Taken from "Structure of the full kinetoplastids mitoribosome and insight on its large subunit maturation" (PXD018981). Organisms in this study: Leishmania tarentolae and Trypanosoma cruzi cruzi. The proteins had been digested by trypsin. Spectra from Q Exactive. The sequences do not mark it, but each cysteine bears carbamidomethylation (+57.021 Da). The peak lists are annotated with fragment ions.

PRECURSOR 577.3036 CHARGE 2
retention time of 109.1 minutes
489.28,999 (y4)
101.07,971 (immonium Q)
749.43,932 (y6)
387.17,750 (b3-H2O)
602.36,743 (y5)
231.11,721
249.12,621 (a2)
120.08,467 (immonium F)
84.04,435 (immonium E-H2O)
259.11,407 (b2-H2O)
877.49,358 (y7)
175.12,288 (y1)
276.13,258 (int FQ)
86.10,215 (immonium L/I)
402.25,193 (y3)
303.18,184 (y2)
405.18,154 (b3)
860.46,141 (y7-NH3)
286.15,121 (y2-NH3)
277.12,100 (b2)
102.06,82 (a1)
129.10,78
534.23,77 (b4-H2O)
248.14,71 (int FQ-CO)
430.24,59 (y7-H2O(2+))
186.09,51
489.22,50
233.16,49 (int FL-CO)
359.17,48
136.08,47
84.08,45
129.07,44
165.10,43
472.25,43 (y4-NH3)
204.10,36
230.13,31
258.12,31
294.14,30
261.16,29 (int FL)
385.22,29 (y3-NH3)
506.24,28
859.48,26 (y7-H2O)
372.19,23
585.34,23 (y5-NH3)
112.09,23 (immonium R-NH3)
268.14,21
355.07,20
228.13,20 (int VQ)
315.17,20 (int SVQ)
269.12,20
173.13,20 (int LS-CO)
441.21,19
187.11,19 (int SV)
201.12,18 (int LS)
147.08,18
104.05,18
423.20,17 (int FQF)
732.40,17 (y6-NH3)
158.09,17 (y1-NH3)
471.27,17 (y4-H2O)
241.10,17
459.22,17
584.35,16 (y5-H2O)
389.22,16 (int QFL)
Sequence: EFQFLSVQR
Confidence: near certain, 99%
Could also be: none
Modified residues: none
Molecular formula: C53H80N14O15
Calculated monoisotopic mass: 1152.5928 Da
Cleavages seen: 7 of 8
Taxon: Leishmania tarentolae
Order not fixed by the main ion series: E1-F2